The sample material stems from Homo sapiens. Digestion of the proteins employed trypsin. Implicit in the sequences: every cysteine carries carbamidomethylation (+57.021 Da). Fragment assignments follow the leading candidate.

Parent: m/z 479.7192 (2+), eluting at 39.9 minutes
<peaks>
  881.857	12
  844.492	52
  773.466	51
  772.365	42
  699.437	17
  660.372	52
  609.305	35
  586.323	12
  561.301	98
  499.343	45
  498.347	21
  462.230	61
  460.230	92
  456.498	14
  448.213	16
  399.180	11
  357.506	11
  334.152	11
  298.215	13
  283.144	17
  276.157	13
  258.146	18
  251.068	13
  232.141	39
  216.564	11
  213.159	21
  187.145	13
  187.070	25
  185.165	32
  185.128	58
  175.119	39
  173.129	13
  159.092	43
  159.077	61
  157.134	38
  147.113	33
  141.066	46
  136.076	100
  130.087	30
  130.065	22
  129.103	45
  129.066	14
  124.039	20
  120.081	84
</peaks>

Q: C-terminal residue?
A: Lysine, symbol K.

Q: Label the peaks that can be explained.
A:
Imm-F	120.081
y1-H2O	129.103
y1-NH3	130.087
Imm-Y	136.076
y1	147.113
a2	159.077
Imm-W	159.092
b2	187.070
y2-H2O	258.146
y2	276.157
y3	462.230
y4	609.305
y5	772.365

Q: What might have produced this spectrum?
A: GEYFWEK, probability 99%
Likely co-fragmented peptide: IALVITDGR (2+), giving y1 175.119, b2 185.128, y2 232.141, b3 298.215, y4 448.213, y5 561.301, y6 660.372, y8 844.492